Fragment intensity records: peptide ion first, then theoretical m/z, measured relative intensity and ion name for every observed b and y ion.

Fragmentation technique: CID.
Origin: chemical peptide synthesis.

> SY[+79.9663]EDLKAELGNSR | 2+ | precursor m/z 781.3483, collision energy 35
```text
262.151; 30 = y_2
331.069; 210 = b_2
376.194; 30 = y_3
433.215; 310 = y_4
437.741; 20 = y_8^2+
460.112; 160 = b_3
494.283; 50 = y_9^2+
546.299; 510 = y_5
551.796; 20 = y_10^2+
575.138; 510 = b_4
616.318; 150 = y_11^2+
675.342; 480 = y_6
688.223; 240 = b_5
737.832; 40 = y_12^2+
746.379; 1000 = y_7
816.318; 50 = b_6
874.474; 580 = y_8
887.355; 110 = b_7
987.558; 620 = y_9
1016.397; 250 = b_8
1102.585; 170 = y_10
1129.481; 190 = b_9
1186.503; 30 = b_10
1231.628; 40 = y_11
1300.546; 30 = b_11
1387.578; 20 = b_12
```

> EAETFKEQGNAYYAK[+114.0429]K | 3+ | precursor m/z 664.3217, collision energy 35
```text
201.087; 10 = b_2
230.648; 20 = y_3^2+
312.179; 60 = y_4^2+
330.130; 30 = b_3
389.251; 90 = y_2
393.711; 110 = y_5^2+
418.195; 10 = b_7^2+
429.229; 100 = y_6^2+
431.177; 20 = b_4
460.288; 370 = y_3
482.225; 20 = b_8^2+
486.251; 60 = y_7^2+
510.735; 20 = b_9^2+
514.762; 110 = y_8^2+
567.757; 60 = b_10^2+
578.246; 50 = b_5
578.791; 80 = y_9^2+
603.275; 280 = b_11^2+
623.351; 1000 = y_4
643.312; 60 = y_10^2+
684.807; 70 = b_12^2+
707.360; 280 = y_11^2+
766.339; 30 = b_13^2+
780.894; 130 = y_12^2+
786.414; 690 = y_5
801.857; 20 = b_14^2+
831.418; 400 = y_13^2+
835.383; 40 = b_7
857.452; 180 = y_6
895.939; 160 = y_14^2+
922.926; 30 = b_15^2+
931.458; 40 = y_15^2+
963.442; 20 = b_8
971.495; 30 = y_7
1020.463; 30 = b_9
1028.516; 40 = y_8
1134.506; 10 = b_10
1205.543; 20 = b_11
```

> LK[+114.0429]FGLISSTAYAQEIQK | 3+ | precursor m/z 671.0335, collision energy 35
```text
194.631; 10 = y_3^2+
259.153; 40 = y_4^2+
275.171; 130 = y_2
280.663; 40 = b_4^2+
323.182; 30 = y_5^2+
337.205; 30 = b_5^2+
356.229; 230 = b_2
358.701; 200 = y_6^2+
388.255; 140 = y_3
393.747; 70 = b_6^2+
437.263; 110 = b_7^2+
440.232; 220 = y_7^2+
475.751; 130 = y_8^2+
480.779; 70 = b_8^2+
503.298; 120 = b_3
517.298; 420 = y_4
526.275; 170 = y_9^2+
531.303; 130 = b_9^2+
560.319; 150 = b_4
566.822; 560 = b_10^2+
569.791; 170 = y_10^2+
613.307; 340 = y_11^2+
645.357; 610 = y_5
648.353; 890 = b_11^2+
683.872; 190 = b_12^2+
716.394; 920 = y_6
726.391; 50 = y_13^2+
747.901; 240 = b_13^2+
754.901; 140 = y_14^2+
786.487; 440 = b_6
812.422; 440 = b_14^2+
828.436; 180 = y_15^2+
868.965; 310 = b_15^2+
873.519; 340 = b_7
879.457; 1000 = y_7
932.994; 460 = b_16^2+
949.505; 230 = y_16^2+
950.494; 420 = y_8
960.551; 40 = b_8
1051.542; 110 = y_9
1061.599; 20 = b_9
1132.636; 180 = b_10
1138.574; 30 = y_10
```

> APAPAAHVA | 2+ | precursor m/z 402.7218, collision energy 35
```text
169.097; 340 = b_2
189.123; 40 = y_2
199.113; 20 = y_4^2+
240.134; 390 = b_3
283.158; 220 = y_6^2+
308.664; 70 = b_7^2+
318.677; 420 = y_7^2+
326.182; 30 = y_3
337.187; 30 = b_4
358.198; 360 = b_8^2+
367.203; 1000 = y_8^2+
397.219; 40 = y_4
468.257; 60 = y_5
479.261; 20 = b_6
565.309; 930 = y_6
616.320; 110 = b_7
636.346; 460 = y_7
715.389; 30 = b_8
733.399; 20 = y_8
```

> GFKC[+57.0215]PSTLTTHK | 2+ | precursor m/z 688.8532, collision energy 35
```text
284.172; 10 = y_2
333.192; 50 = b_3
350.703; 10 = y_6^2+
385.219; 40 = y_3
486.267; 60 = y_4
493.223; 540 = b_4
522.761; 90 = y_9^2+
586.808; 300 = y_10^2+
599.351; 30 = y_5
615.800; 80 = b_11^2+
660.342; 40 = y_11^2+
700.399; 20 = y_6
787.431; 30 = y_7
884.484; 1000 = y_8
891.439; 40 = b_8
992.487; 20 = b_9
1044.514; 500 = y_9
1093.535; 30 = b_10
1172.609; 20 = y_10
1230.594; 30 = b_11
```

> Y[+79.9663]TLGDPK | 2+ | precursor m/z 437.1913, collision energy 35
```text
147.113; 20 = y_1
244.166; 850 = y_2
345.085; 450 = b_2
359.193; 90 = y_3
416.214; 930 = y_4
458.169; 110 = b_3
515.190; 70 = b_4
529.298; 900 = y_5
630.217; 1000 = b_5
```

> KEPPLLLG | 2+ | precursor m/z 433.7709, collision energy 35
```text
189.123; 90 = y_2
258.145; 20 = b_2
302.207; 20 = y_3
339.713; 40 = b_6^2+
396.255; 1000 = b_7^2+
565.334; 20 = b_5
609.397; 70 = y_6
678.419; 370 = b_6
```

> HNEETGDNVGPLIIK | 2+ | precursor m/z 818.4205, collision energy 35
```text
252.109; 260 = b_2
260.197; 160 = y_2
373.281; 210 = y_3
381.152; 200 = b_3
449.170; 20 = b_8^2+
484.792; 20 = y_9^2+
486.365; 20 = y_4
498.704; 10 = b_9^2+
510.194; 320 = b_4
527.215; 70 = b_10^2+
563.827; 20 = y_11^2+
575.742; 150 = b_11^2+
583.418; 340 = y_5
611.242; 160 = b_5
628.348; 30 = y_12^2+
632.284; 290 = b_12^2+
640.439; 1000 = y_6
668.263; 80 = b_6
688.826; 220 = b_13^2+
692.870; 20 = y_13^2+
739.508; 250 = y_7
745.368; 80 = b_14^2+
749.891; 90 = y_14^2+
783.290; 790 = b_7
853.551; 840 = y_8
897.333; 170 = b_8
968.578; 210 = y_9
996.402; 840 = b_9
1025.599; 640 = y_10
1053.423; 510 = b_10
1126.647; 810 = y_11
1150.476; 20 = b_11
1255.689; 500 = y_12
1263.560; 420 = b_12
1376.644; 500 = b_13
1384.732; 790 = y_13
1489.728; 270 = b_14
1498.775; 360 = y_14
```

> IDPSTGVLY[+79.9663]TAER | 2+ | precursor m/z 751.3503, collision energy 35
```text
304.162; 10 = y_2
476.246; 30 = y_4
514.251; 10 = b_5
571.272; 20 = b_6
637.295; 1000 = y_11^2+
670.341; 60 = b_7
694.808; 40 = y_12^2+
719.276; 90 = y_5
783.425; 40 = b_8
832.360; 100 = y_6
931.428; 30 = y_7
988.450; 70 = y_8
1026.454; 20 = b_9
1089.498; 30 = y_9
1198.539; 10 = b_11
1273.582; 20 = y_11
1327.582; 10 = b_12
```

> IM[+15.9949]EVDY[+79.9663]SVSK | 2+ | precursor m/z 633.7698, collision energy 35
```text
234.145; 60 = y_2
261.127; 270 = b_2
333.213; 20 = y_3
390.169; 340 = b_3
420.245; 100 = y_4
439.189; 10 = y_7^2+
489.238; 240 = b_4
503.710; 30 = y_8^2+
577.228; 690 = y_9^2+
604.265; 230 = b_5
663.275; 270 = y_5
778.302; 860 = y_6
847.294; 50 = b_6
877.370; 750 = y_7
934.326; 20 = b_7
1006.413; 1000 = y_8
1033.395; 40 = b_8
1120.427; 20 = b_9
1153.448; 50 = y_9
```

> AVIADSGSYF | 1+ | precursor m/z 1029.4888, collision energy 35
```text
329.150; 20 = y_2
470.261; 40 = b_5
557.293; 50 = b_6
560.235; 40 = y_5
614.314; 70 = b_7
675.262; 80 = y_6
701.346; 300 = b_8
746.299; 130 = y_7
859.383; 130 = y_8
864.410; 1000 = b_9
```

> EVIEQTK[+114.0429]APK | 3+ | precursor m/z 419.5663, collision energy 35
```text
147.113; 20 = y_1
229.118; 20 = b_2
244.166; 220 = y_2
279.174; 290 = y_4^2+
315.203; 690 = y_3
329.698; 320 = y_5^2+
342.202; 10 = b_3
393.727; 670 = y_6^2+
458.248; 1000 = y_7^2+
471.245; 20 = b_4
471.748; 20 = b_7^2+
507.267; 70 = b_8^2+
514.790; 750 = y_8^2+
555.793; 50 = b_9^2+
557.341; 40 = y_4
564.325; 30 = y_9^2+
599.304; 10 = b_5
658.388; 10 = y_5
700.351; 20 = b_6
```